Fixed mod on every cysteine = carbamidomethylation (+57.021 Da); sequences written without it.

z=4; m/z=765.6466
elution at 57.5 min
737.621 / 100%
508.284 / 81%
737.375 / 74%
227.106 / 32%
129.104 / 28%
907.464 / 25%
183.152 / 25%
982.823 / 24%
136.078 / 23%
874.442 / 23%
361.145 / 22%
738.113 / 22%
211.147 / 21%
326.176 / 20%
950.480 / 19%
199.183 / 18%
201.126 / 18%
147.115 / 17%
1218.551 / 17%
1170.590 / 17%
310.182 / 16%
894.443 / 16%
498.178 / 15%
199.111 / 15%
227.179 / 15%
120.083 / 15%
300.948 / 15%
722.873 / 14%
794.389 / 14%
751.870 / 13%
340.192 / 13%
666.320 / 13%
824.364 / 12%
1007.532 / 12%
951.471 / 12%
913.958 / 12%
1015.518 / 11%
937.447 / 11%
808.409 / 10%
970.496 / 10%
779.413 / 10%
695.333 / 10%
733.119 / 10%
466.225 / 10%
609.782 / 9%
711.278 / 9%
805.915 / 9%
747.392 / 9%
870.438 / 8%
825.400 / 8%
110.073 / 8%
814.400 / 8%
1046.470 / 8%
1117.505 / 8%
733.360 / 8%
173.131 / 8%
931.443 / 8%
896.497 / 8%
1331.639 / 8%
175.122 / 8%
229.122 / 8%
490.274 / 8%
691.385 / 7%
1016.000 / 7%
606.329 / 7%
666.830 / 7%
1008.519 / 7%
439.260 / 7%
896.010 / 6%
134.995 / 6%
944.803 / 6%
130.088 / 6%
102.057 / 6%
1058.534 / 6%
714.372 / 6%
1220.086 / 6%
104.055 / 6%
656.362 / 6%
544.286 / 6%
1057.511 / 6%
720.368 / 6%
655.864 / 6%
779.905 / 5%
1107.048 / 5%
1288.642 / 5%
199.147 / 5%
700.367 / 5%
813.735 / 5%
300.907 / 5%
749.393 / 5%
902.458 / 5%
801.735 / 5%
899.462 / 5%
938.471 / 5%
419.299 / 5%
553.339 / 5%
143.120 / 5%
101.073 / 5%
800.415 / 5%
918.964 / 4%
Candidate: LPEVFANMKEDDLLIITADHGNDPTYK - confident
Formula: C136H211N33O45S
Explained intensity: 59%
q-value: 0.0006
Protein match: Phosphopentomutase (deoB, A0A1D2KBN2)
Residues: 311-337
Peaks accounted for: 102.057 (immonium E); 104.055 (immonium M); 110.073 (immonium H); 120.083 (immonium F); 129.104 (y1-H2O); 130.088 (y1-NH3); 136.078 (immonium Y); 147.115 (y1); 183.152 (a2); 211.147 (b2); 310.182 (y2); 326.176 (internal-PEV); 340.192 (b3); 439.260 (b4); 466.225 (y8++); 490.274 (y4-H2O); 508.284 (y4); 544.286 (internal-PEVFA); 609.782 (y11++); 666.320 (y12++); 695.333 (b12++); 722.873 (y13++); 737.375 (y26++++); 737.621 (y26++++ isotope); 751.870 (b13++); 779.413 (y14++); 794.389 (y7); 801.735 (y21+++); 808.409 (b14++); 825.400 (y22+++); 874.442 (y23+++); 902.458 (b8); 907.464 (y24+++); 931.443 (y8); 950.480 (y25+++); 982.823 (y26+++); 1007.532 (b18++); 1015.518 (y18++); 1046.470 (y9); 1117.505 (y10); 1218.551 (y11); 1331.639 (y12)

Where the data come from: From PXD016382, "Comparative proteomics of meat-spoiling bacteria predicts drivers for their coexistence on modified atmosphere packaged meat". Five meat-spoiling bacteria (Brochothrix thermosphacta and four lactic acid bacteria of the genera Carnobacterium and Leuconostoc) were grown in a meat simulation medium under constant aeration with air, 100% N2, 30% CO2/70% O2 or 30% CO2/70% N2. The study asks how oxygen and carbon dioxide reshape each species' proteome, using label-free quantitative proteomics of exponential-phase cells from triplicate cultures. Experimental condition: material: bacterial cells; medium: meat simulation medium; time: exponential growth phase. Digestion protease: trypsin. Fragment spectra were generated by HCD and measured on Q Exactive HF-X.